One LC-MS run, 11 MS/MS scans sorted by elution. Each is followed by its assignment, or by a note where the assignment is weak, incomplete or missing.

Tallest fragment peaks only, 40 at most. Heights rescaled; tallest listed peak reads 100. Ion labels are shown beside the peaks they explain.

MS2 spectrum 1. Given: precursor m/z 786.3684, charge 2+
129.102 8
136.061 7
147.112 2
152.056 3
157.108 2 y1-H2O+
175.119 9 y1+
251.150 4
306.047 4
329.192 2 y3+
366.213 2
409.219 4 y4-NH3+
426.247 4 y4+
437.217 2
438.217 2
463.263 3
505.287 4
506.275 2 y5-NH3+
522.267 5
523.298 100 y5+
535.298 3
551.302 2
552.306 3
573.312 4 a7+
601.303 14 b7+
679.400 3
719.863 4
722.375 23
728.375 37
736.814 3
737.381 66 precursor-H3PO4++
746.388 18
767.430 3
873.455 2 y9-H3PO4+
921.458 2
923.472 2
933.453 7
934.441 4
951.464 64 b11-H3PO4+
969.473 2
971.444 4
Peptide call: RGSSAAAPPSS(+79.97)PPPGR [85%]; anything else [15%]
Chemical formula: C62H103N22O24P; Theoretical neutral mass: 1570.7253 Da; Mass error: -2.0 ppm

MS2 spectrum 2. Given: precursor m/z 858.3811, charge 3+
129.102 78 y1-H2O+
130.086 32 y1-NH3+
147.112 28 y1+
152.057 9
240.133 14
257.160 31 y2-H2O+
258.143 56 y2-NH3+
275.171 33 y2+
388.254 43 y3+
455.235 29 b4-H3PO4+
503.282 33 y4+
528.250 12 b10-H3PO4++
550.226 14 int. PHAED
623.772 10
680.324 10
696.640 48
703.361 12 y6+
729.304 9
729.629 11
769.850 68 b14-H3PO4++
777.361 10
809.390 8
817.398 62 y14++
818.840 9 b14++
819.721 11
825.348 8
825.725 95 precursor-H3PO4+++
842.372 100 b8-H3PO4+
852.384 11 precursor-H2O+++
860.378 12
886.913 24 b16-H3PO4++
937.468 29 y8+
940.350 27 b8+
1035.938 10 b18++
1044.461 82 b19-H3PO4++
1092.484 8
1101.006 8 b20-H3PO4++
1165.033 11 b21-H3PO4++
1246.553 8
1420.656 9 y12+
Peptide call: RTQS(+79.97)SGQDGRPQEEPHAEDLQK [55%]; RTQSS(+79.97)GQDGRPQEEPHAEDLQK [20%]; RT(+79.97)QSSGQDGRPQEEPHAEDLQK [15%]

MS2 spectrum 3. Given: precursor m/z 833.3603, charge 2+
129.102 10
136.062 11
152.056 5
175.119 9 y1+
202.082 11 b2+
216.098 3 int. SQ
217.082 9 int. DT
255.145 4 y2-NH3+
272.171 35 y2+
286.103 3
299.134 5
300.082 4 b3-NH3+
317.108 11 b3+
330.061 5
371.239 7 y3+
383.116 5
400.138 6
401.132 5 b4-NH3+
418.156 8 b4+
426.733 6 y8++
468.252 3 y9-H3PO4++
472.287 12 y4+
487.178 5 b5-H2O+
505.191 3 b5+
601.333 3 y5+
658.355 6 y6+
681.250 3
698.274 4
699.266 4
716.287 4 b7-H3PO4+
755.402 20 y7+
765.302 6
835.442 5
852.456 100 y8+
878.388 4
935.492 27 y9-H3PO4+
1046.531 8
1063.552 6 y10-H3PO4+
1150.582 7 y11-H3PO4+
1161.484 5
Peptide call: SNDTSQT(+79.97)PPGETVPR [99%]
Chemical formula: C64H105N20O30P; Theoretical neutral mass: 1664.7043 Da; Mass error: +1.0 ppm

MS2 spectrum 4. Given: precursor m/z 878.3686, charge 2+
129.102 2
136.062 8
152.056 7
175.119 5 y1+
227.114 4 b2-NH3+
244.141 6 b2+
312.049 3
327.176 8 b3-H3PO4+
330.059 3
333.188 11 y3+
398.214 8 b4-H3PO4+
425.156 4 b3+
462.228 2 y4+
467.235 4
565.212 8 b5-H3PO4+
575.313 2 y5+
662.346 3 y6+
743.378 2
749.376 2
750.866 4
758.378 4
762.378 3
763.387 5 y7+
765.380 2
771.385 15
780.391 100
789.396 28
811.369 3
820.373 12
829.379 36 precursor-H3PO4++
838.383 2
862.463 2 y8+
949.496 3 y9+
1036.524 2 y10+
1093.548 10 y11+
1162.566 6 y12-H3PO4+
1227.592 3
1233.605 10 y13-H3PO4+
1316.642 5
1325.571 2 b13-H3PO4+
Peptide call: SRT(+79.97)AS(+79.97)GSSVTSLEGTR [90%]; S(+79.97)RTAS(+79.97)GSSVTSLEGTR [10%]
Chemical formula: C62H112N22O33P2; Theoretical neutral mass: 1754.7237 Da; Mass error: -0.6 ppm

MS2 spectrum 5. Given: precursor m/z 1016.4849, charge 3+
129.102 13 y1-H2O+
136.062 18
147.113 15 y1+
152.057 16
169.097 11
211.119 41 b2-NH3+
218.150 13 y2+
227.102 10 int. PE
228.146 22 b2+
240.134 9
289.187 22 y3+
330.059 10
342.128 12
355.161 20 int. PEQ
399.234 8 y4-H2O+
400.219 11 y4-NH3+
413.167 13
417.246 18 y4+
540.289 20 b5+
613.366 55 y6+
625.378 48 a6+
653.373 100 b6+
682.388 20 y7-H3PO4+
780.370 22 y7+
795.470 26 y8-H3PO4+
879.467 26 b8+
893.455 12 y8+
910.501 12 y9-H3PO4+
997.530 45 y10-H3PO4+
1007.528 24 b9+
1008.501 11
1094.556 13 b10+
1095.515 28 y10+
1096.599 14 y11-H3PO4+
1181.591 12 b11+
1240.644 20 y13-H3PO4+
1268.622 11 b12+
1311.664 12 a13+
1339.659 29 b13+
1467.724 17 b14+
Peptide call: ARPSQLPEQSSSAQQNGSVSDIS(+79.97)PVQAAK [99%]
Chemical formula: C122H204N39O50P; Theoretical neutral mass: 3046.4357 Da; Mass error: -0.9 ppm

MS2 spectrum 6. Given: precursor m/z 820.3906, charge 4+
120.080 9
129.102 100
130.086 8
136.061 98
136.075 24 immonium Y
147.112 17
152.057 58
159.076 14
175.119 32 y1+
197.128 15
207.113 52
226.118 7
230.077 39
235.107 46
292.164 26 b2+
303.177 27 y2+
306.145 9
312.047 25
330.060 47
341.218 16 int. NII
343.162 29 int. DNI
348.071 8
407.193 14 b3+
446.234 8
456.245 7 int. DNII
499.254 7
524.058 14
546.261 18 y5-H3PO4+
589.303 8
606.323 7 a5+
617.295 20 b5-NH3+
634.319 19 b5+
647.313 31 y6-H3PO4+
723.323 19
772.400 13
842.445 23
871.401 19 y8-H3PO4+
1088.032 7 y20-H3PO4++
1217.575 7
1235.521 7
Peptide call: YKDNIIATSPVDSNHQQATLLSHTSSS(+79.97)QR [40%]; YKDNIIATSPVDSNHQQATLLSHTSS(+79.97)SQR [25%]; YKDNIIATSPVDSNHQQATLLSHTS(+79.97)SSQR [20%]

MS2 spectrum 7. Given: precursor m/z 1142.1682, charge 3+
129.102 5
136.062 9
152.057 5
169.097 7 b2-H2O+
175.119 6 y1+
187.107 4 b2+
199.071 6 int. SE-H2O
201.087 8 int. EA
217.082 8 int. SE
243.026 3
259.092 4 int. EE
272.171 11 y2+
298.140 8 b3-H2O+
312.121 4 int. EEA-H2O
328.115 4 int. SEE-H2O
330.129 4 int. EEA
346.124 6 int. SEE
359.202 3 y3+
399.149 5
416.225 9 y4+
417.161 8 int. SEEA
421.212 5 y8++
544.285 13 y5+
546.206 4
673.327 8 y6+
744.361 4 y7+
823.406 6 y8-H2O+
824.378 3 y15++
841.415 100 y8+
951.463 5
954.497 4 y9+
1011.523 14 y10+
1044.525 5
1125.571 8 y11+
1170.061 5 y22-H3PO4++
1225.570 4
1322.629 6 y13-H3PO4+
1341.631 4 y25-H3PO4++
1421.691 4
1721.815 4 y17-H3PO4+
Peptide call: VSEEAESQQWDTSKGDQVS(+79.97)QNGLPAEQGSPR [95%]
Chemical formula: C137H215N42O59P; Theoretical neutral mass: 3423.4852 Da; Mass error: -0.7 ppm

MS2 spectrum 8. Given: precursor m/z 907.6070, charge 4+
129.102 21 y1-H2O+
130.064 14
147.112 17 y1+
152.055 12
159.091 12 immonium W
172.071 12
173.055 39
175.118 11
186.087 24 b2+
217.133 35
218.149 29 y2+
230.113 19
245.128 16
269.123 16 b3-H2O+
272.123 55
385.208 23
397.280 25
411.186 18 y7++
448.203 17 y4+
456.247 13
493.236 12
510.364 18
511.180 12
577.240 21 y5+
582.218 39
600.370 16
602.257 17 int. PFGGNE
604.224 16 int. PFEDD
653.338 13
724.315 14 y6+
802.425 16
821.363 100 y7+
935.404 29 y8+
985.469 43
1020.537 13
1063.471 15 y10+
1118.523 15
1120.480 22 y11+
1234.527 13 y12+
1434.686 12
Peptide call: GQTYATEWS(+79.97)DDESGNPFGGNEANGGANPFEDDAK [25%]; GQT(+79.97)YATEWSDDESGNPFGGNEANGGANPFEDDAK [25%]; GQTYATEWSDDES(+79.97)GNPFGGNEANGGANPFEDDAK [20%]; GQTYAT(+79.97)EWSDDESGNPFGGNEANGGANPFEDDAK [15%]; anything else [15%]

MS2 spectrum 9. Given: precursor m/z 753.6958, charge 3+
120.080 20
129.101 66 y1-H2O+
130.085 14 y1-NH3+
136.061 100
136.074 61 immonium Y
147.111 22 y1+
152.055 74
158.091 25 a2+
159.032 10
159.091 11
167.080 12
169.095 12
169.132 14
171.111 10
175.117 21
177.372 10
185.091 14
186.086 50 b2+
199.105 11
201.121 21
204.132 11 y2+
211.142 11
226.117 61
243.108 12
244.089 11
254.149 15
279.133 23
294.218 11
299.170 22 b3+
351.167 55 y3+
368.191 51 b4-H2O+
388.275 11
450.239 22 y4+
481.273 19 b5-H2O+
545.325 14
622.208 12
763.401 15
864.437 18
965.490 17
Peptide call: NAISLPQLNQATYDS(+79.97)LVM(+15.99)GK [50%]; NAISLPQLNQAT(+79.97)YDSLVM(+15.99)GK [30%]; NAIS(+79.97)LPQLNQATYDSLVM(+15.99)GK [5%]; anything else [15%]

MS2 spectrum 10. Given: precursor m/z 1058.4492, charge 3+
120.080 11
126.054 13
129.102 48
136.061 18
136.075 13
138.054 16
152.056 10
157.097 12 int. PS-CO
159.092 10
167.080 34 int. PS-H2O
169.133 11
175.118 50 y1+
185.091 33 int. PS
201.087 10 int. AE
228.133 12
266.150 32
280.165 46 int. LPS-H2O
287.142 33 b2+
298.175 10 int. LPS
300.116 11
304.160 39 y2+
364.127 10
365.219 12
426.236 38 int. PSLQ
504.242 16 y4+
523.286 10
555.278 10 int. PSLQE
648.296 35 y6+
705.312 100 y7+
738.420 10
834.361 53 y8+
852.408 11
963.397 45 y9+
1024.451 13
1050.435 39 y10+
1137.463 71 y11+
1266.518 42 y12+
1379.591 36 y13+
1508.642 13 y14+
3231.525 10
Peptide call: (+42.01)-MLPSLQES(+79.97)LDGDEKELESSEEGGSAEER [50%]; (+42.01)-MLPS(+79.97)LQESLDGDEKELESSEEGGSAEER [40%]

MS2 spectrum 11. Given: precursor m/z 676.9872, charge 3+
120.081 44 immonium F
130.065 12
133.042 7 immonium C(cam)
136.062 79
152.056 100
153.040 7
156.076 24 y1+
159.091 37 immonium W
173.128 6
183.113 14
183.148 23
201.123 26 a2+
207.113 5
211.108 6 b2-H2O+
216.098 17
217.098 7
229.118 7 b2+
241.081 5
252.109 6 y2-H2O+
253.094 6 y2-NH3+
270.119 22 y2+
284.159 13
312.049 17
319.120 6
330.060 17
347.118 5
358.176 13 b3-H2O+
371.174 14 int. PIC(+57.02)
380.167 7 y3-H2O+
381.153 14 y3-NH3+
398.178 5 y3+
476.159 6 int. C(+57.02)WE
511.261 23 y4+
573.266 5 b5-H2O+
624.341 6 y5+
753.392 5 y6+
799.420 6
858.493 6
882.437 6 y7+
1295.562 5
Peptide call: EVFSQPIC(+57.02)WEELLQNH [99%]
Chemical formula: C91H133N23O28S; Theoretical neutral mass: 2027.9411 Da; Mass error: -0.7 ppm

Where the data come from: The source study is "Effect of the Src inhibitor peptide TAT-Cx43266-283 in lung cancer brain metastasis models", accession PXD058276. Sample species: Mus musculus. Protease for the digest: trypsin. Acquired on Q Exactive.